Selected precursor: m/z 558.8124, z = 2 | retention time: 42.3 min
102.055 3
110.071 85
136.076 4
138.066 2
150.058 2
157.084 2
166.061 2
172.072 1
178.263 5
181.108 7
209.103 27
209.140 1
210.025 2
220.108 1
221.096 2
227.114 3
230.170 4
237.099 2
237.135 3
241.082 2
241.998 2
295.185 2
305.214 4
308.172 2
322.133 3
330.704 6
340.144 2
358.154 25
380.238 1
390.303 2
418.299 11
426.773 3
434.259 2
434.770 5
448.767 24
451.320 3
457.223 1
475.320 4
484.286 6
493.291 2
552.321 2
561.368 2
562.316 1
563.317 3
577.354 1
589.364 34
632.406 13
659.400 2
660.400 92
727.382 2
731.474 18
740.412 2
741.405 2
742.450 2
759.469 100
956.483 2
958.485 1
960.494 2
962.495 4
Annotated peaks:
- 150.058: y1 +M
- 221.096: y2 +A
- 358.154: y3 +H
- 457.223: y4 +V
- 418.299: b1 +[+304.2071]-L
- 475.320: b2 +G
- 589.364: b3 +N
- 660.400: b4 +A
- 759.469: b5 +V
- 448.767: b6++ +H
- 484.286: b7++ +A
- 340.144: y3-H2O
- 390.303: a1
- 561.368: a3
- 632.406: a4
- 731.474: a5
- 172.072: internal-GN
- 181.108: internal-HA-CO
- 209.103: internal-HA
- 209.140: internal-VH-CO
- 237.135: internal-VH
- 308.172: internal-AVH
- 110.071: imm. H
- 305.214: tag ion
Best match: [+304.2071]-LGNAVHAM
Assignment confidence: 99%
Not ruled out: none close
Elemental formula: C42[13C]7H82N12[15N]2O13S
Calculated mass: 1115.6082 Da
Precursor error: +1.8 ppm
Explained intensity: 85%
Protein: Carnitine O-palmitoyltransferase 1, muscle isoform (Cpt1b, Q924X2)
Species: Mus musculus
Peptide ends: one end was not made by the enzyme
Order not shown by the fragments: none

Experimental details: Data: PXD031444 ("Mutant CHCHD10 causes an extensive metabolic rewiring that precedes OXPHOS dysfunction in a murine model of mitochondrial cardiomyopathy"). The sample under study is from Mus musculus. Sample conditions: material: heart. Proteolysis was carried out with trypsin. Instrument = Orbitrap Fusion Lumos; fragmentation = HCD.